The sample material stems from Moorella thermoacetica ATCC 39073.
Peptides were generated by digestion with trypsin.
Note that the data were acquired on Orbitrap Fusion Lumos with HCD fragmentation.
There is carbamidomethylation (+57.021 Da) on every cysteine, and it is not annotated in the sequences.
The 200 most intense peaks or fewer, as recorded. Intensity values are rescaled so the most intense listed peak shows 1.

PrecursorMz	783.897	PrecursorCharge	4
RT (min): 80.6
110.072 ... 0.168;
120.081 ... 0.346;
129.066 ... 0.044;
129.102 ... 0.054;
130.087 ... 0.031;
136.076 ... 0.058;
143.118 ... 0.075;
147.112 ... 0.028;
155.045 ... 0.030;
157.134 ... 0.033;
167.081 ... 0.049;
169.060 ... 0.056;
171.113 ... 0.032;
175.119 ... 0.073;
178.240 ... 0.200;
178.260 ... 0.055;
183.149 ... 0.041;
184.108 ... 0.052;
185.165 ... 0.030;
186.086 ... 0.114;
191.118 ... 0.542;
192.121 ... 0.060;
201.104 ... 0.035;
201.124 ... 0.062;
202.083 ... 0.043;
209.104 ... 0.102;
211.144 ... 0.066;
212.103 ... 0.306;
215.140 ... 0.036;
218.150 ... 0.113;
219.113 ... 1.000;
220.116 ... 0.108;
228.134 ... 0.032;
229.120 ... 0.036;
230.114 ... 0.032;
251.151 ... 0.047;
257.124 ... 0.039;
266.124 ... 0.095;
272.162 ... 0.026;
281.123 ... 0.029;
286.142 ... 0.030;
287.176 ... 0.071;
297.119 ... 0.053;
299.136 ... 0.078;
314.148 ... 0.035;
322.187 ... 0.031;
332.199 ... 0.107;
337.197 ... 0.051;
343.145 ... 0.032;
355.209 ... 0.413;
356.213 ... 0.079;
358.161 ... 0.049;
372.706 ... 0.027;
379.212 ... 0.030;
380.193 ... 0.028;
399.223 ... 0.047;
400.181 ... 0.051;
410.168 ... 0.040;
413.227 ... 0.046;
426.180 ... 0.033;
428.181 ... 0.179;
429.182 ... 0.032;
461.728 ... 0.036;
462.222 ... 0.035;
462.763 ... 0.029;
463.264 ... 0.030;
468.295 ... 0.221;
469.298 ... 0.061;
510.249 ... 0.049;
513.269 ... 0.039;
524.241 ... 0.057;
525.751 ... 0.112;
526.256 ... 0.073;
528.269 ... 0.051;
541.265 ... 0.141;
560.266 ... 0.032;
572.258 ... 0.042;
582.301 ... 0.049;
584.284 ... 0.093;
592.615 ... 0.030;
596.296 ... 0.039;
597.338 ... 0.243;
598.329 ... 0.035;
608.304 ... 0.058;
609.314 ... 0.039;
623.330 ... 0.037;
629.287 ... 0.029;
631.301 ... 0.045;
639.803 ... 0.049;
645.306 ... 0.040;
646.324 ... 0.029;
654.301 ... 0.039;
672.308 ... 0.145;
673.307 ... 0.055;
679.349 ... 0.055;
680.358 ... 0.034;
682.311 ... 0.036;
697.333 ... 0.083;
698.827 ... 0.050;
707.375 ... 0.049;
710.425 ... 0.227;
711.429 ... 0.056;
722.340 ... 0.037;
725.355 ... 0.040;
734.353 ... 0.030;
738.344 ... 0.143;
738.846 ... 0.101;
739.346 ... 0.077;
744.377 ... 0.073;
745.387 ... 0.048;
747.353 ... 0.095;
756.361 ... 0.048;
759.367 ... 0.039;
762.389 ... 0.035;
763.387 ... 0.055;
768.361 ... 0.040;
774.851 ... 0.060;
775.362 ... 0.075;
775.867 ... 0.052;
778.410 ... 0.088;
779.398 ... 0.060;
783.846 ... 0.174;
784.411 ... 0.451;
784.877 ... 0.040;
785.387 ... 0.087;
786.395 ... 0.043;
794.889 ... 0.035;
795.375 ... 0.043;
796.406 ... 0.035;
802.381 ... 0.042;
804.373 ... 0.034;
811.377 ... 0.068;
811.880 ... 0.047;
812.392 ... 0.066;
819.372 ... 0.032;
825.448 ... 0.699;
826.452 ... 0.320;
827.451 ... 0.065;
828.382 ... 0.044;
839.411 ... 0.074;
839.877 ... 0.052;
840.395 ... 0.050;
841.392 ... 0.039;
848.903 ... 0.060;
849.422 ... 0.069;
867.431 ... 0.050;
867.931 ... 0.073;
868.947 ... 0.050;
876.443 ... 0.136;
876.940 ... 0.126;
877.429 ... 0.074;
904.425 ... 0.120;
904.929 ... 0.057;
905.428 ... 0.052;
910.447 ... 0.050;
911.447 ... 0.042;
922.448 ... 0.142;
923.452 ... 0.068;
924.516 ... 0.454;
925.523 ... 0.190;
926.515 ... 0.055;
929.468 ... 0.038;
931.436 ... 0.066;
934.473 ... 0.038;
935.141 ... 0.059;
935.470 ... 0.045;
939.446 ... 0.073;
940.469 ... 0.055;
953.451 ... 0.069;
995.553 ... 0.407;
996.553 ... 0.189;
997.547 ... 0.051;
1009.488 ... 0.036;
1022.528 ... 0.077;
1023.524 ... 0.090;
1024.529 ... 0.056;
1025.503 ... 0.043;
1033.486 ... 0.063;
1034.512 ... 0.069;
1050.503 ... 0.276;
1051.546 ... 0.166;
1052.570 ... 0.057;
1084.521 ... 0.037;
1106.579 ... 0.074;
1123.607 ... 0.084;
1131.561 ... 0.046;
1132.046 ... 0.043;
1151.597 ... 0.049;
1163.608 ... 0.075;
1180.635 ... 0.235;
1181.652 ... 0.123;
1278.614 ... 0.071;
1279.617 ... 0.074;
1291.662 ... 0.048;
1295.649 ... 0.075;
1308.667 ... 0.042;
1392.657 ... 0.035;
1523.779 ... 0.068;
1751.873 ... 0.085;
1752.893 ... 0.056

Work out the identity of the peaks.
219.113	b2
825.448	y7
191.118	a2
924.516	y8
355.209	y3
995.553	y9
120.081	F immonium
826.452	y7 13C
212.103	internal PN
597.338	y5
1180.635	y11
710.425	y6
468.295	y4
925.523	y8 13C
996.553	y9 13C
428.181	internal PNSE
110.072	H immonium
541.265	internal PNSEI
876.443	y17++
876.940	y17++ 13C
904.425	b17-NH3++
186.086	internal QG
218.150	y2
220.116	b2 13C
332.199	b3
209.104	internal HA
266.124	internal HQ
1751.873	y17
1123.607	y10
356.213	y3 13C
299.136	internal PNS
1163.608	y11-NH3
1295.649	y24++
143.118	internal AV-CO
1106.579	y10-NH3
867.931	y17-NH3++
1523.779	y15
211.144	internal LP
827.451	y7 13C2
201.124	y2-NH3
469.298	y4 13C
779.398	precursor-H2O++++
192.121	a2 13C
904.929	b17-NH3++ 13C
711.429	y6 13C
940.469	y18++
129.102	y1-H2O
184.108	internal PN-CO
905.428	b17-NH3++ 13C2
337.197	y3-H2O
867.431	y17-H2O++
358.161	internal DIE
510.249	internal MIHQ
582.301	y11-NH3++
1291.662	y12-NH3
251.151	internal IH
399.223	internal AVDI
413.227	y7++
202.083	internal NS
183.149	internal LP-CO
759.367	b7
257.124	internal GQA
934.473	y26+++
229.120	internal DI
201.104	b2-H2O
762.389	y15++
314.148	internal QGQ
171.113	internal AV
230.114	internal TQ
429.182	internal PNSE 13C
343.145	internal PMGG
322.187	internal IHA
130.087	y1-NH3
286.142	internal AVD
379.212	internal IHQ
463.264	y8++ 13C
281.123	internal PNS-H2O
462.763	y8++
147.112	y1
380.193	internal EIH

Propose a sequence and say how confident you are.
FALPNSEIMIHQPMGGTQGQAVDIEIHAK
Conf.: firm

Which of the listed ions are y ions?
y1, y2, y3, y4, y5, y6, y7, y8, y9, y10, y11, y15, y17, y18, y24 and y26.